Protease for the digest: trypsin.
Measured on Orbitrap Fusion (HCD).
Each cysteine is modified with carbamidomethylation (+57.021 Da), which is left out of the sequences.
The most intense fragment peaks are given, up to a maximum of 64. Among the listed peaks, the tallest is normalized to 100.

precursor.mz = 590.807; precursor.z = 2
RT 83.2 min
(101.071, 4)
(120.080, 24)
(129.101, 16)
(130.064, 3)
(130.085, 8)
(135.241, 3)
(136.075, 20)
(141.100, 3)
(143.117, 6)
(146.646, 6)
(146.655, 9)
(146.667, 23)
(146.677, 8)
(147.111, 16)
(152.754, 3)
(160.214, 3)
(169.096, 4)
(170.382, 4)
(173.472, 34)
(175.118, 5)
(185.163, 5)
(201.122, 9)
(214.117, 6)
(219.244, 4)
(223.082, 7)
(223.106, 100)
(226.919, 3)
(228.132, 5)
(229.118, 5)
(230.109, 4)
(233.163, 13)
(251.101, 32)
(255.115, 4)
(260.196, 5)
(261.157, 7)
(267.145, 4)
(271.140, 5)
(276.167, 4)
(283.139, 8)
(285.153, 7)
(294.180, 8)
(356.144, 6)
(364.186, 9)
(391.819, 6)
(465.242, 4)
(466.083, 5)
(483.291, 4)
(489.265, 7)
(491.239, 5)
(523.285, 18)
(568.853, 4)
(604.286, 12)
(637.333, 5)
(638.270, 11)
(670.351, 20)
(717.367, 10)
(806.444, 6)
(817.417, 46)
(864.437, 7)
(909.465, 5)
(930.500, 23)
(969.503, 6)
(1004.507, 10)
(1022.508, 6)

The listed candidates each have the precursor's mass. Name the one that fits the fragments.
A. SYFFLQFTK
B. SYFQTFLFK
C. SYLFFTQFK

Candidate C: SYLFFTQFK. Series b and y, matched ions: 4 for A, 4 for B and 8 for C.

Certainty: 0.99
Fragment ions: [(101.071, "Imm-Q"), (120.080, "Imm-F"), (129.101, "y1-H2O"), (130.085, "y1-NH3"), (136.075, "Imm-Y"), (147.111, "y1"), (223.106, "a2"), (233.163, "internal-LF-CO"), (251.101, "b2"), (261.157, "internal-LF"), (276.167, "y2-H2O"), (294.180, "y2"), (364.186, "b3"), (523.285, "y4"), (670.351, "y5"), (817.417, "y6"), (930.500, "y7")]